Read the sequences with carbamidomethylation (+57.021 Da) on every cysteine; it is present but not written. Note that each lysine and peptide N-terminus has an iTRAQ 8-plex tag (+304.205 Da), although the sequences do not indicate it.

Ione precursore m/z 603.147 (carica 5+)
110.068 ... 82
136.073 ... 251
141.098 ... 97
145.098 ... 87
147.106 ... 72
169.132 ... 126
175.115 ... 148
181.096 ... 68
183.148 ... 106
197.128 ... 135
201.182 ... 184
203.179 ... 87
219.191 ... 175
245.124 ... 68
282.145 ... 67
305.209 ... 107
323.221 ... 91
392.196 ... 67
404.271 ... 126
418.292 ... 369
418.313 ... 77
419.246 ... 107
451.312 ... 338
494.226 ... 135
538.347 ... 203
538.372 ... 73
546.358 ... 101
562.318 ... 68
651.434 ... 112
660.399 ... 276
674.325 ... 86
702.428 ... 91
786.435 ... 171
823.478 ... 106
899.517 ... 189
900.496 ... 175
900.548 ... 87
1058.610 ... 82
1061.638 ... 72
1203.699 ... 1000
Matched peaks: 418.292 (b_1), 451.312 (y_1), 660.399 (b_3), 136.073 (Y immonium), 538.347 (y_2), 494.226 (int PPSPD), 651.434 (y_3), 305.209 (intact tag), 546.358 (b_2), 282.145 (int PPS)
Best match: LQNYPETPPSPDPTLPIPVLSK (90%)
Elemental formula: C125[13C]14H223N31[15N]2O40
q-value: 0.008
Neutral mass: 3010.699 Da
Residues whose order the peaks leave open: Y4-V19

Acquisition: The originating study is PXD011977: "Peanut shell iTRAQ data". In terms of species, the sample is from Arachis hypogaea. The digestion used trypsin. Recorded on TripleTOF 5600.